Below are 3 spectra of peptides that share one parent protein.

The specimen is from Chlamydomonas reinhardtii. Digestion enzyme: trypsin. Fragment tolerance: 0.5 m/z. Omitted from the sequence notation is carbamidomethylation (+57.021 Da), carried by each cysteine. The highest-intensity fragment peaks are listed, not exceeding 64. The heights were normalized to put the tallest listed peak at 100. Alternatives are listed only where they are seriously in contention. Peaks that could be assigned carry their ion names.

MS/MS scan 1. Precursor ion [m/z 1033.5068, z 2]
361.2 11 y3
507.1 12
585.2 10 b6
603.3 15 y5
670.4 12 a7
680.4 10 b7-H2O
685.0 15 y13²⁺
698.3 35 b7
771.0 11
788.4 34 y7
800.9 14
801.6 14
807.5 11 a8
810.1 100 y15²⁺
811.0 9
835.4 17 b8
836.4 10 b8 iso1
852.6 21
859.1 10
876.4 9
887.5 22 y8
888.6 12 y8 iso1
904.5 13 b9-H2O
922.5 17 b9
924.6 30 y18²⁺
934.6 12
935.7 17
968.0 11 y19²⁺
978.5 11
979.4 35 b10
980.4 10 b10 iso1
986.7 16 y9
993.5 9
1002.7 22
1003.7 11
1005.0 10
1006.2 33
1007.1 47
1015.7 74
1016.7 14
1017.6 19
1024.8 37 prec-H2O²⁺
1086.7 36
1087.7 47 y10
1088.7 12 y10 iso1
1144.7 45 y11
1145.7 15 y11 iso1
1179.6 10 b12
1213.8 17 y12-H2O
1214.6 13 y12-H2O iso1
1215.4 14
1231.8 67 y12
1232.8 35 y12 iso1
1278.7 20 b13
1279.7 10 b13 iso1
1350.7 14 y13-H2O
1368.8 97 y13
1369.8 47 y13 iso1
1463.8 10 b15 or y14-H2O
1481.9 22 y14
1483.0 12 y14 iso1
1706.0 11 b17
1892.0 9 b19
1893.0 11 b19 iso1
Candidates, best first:
1. MSGGDHLHSGTVVGKLEGER (very strong)

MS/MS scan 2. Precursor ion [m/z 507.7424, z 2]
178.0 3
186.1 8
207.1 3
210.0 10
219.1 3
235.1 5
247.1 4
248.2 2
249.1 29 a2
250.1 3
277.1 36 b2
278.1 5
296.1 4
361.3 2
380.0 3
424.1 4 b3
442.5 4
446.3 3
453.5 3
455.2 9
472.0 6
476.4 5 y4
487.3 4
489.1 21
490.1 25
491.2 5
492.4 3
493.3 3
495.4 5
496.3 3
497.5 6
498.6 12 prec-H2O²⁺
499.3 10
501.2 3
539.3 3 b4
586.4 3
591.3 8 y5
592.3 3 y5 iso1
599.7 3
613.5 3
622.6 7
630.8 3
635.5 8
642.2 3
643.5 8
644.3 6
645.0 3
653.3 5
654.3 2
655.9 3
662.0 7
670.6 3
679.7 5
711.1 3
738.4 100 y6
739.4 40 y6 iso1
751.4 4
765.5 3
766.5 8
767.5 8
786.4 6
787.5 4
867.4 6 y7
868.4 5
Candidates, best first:
1. FEFDTIDK (very strong)

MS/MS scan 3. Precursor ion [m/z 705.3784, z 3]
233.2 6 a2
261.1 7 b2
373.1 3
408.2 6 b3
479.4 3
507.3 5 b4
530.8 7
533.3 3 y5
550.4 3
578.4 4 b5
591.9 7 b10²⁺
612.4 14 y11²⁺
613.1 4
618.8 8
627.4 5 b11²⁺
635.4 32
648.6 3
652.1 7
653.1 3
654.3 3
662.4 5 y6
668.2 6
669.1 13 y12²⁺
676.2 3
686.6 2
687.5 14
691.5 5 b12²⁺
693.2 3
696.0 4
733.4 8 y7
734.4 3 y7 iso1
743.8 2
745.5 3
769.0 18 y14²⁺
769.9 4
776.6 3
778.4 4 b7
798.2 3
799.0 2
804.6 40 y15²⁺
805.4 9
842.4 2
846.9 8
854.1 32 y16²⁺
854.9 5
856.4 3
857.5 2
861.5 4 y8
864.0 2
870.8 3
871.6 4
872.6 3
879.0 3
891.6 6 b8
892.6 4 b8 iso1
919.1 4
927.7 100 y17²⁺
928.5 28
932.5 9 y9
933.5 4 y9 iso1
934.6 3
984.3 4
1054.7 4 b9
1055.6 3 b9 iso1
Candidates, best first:
1. FLFVAEAIYKAQAETGEVK (very strong)

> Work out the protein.
Ribulose bisphosphate carboxylase large chain (rbcL, P00877).

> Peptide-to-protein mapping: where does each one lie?
FLFVAEAIYKAQAETGEVK (218-236), MSGGDHLHSGTVVGKLEGER (320-339), FEFDTIDK (467-474).

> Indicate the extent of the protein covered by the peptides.
A total of 47 of 475 residues (10%).